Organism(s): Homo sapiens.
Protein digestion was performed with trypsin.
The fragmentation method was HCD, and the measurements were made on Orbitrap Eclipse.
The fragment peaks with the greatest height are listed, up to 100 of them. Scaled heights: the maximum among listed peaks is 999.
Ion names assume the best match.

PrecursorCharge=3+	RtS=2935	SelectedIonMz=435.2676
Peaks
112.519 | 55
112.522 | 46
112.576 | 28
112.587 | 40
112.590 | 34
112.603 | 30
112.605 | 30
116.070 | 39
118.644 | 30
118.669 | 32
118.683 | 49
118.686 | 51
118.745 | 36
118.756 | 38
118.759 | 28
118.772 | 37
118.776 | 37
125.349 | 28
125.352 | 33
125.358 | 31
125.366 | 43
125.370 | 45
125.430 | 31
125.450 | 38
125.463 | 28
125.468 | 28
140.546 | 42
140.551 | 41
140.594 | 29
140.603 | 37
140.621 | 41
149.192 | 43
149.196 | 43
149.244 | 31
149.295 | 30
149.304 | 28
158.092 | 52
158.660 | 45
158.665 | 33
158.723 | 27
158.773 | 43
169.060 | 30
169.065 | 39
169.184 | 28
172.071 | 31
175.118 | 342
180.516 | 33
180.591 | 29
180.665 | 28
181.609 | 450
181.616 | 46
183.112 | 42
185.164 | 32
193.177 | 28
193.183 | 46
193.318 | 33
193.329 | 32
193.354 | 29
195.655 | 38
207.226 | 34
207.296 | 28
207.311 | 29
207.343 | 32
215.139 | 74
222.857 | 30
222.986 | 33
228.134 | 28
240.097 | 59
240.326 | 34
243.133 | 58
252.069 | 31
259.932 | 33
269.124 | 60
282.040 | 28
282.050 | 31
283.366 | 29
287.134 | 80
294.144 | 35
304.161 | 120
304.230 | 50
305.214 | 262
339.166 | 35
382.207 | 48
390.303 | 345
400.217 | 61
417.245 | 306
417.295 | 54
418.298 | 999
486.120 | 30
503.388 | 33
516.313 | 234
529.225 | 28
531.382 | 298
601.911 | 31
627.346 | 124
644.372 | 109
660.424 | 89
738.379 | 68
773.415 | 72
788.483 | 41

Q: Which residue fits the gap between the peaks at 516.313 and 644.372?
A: The gap is 128.059, which matches glutamine (Q), residue mass 128.059.

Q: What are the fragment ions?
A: y1 +R = 175.12, y2 +E = 304.16, y3 +L = 417.25, y4 +V = 516.31, y5 +Q = 644.37, y6 +E = 773.42, b1 +[+304.2071]-I = 418.30, b2 +I = 531.38, b3 +E = 660.42, b4 +Q = 788.48, y1-NH3 = 158.09, y2-NH3 = 287.13, y3-NH3 = 400.22, y5-NH3 = 627.35, a1 = 390.30, a2 = 503.39, IE-CO internal = 215.14, QV internal = 228.13, IE internal = 243.13, intact tag = 305.21

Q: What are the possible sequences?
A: [+304.2071]-IIEQVLER (99%)

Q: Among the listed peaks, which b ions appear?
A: b1, b2, b3 and b4.

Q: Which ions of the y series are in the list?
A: y1, y2, y3, y4, y5 and y6.

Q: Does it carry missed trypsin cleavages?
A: Missed sites: 0.

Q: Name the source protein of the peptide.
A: Vacuolar protein sorting-associated protein 33B (VPS33B, Q9H267), residues 524 to 531.